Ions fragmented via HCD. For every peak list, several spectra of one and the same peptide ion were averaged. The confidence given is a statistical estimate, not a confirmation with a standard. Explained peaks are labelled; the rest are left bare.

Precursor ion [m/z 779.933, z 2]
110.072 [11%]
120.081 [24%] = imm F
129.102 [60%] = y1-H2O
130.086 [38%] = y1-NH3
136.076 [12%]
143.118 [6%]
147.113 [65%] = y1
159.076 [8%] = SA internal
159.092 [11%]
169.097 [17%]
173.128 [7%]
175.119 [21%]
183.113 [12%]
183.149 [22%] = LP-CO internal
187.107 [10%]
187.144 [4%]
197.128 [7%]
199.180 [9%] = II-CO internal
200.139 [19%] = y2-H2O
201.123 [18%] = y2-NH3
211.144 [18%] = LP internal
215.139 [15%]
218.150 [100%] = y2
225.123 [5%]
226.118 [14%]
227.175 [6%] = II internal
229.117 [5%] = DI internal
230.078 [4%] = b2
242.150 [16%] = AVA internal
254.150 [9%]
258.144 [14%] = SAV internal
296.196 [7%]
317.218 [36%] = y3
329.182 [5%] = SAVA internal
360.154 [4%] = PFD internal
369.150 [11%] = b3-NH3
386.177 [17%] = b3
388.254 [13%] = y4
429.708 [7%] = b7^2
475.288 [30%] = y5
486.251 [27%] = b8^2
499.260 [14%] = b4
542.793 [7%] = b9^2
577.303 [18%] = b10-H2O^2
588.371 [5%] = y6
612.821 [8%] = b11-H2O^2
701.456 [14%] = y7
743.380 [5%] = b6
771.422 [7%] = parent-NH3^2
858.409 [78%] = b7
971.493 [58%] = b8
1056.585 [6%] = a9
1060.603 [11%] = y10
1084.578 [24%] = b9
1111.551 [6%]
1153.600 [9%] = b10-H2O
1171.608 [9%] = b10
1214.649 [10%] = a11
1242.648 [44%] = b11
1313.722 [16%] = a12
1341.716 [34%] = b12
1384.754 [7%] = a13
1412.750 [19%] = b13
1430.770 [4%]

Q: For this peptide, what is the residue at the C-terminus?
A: It is lysine (K).

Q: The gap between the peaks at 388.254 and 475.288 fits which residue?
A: Delta = 87.034; match: serine (S) (residue mass 87.032).

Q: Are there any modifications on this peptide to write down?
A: No, none to report.

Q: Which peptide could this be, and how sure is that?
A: NDRLPFDIISAVAK
Assignment confidence: confident, 99%